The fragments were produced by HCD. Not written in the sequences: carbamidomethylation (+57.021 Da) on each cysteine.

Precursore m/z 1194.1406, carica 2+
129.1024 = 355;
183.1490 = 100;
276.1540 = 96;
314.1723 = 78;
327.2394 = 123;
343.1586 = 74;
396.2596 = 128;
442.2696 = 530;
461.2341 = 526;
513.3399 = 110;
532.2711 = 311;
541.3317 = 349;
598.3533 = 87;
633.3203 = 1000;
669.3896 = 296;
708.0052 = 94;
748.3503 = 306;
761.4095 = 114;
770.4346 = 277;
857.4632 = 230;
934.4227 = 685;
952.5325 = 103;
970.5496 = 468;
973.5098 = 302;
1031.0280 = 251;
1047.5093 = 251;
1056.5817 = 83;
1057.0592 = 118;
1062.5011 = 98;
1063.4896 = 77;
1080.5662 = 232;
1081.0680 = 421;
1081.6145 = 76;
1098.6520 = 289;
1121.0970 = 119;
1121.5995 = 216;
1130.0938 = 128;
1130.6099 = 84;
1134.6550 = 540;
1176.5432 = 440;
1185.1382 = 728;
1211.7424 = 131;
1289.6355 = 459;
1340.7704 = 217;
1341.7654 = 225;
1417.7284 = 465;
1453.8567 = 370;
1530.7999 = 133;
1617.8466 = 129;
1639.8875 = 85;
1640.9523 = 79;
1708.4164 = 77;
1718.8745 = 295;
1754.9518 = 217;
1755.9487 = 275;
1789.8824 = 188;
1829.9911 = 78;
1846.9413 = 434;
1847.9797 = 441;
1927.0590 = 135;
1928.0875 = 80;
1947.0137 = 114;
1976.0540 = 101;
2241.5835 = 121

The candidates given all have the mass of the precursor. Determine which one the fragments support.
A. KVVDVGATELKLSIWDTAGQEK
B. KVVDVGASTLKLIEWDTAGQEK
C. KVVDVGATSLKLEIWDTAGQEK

C (KVVDVGATSLKLEIWDTAGQEK).

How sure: firm
Peak annotations: 129.1024 = y1-H2O+; 276.1540 = y2+; 314.1723 = int VVD; 327.2394 = b3+; 343.1586 = int DVGA; 442.2696 = b4+; 461.2341 = y4+; 513.3399 = a5+; 532.2711 = y5+; 541.3317 = b5+; 598.3533 = b6+; 633.3203 = y6+; 669.3896 = b7+; 748.3503 = y7+; 770.4346 = b8+; 857.4632 = b9+; 934.4227 = y8+; 952.5325 = b10-H2O+; 970.5496 = b10+; 973.5098 = y18++; 1031.0280 = y19++; 1047.5093 = y9+; 1056.5817 = b20++; 1080.5662 = y20++; 1081.0680 = y20++ isotope; 1081.6145 = b11-NH3+; 1098.6520 = b11+; 1121.0970 = b21++; 1121.5995 = y21-NH3++; 1130.0938 = y21++; 1176.5432 = y10+; 1185.1382 = parent-H2O++; 1211.7424 = b12+; 1289.6355 = y11+; 1340.7704 = b13+; 1341.7654 = b13+ isotope; 1417.7284 = y12+; 1453.8567 = b14+; 1530.7999 = y13+; 1617.8466 = y14+; 1718.8745 = y15+; 1754.9518 = b16+; 1755.9487 = b16+ isotope; 1846.9413 = y17+; 1927.0590 = b18+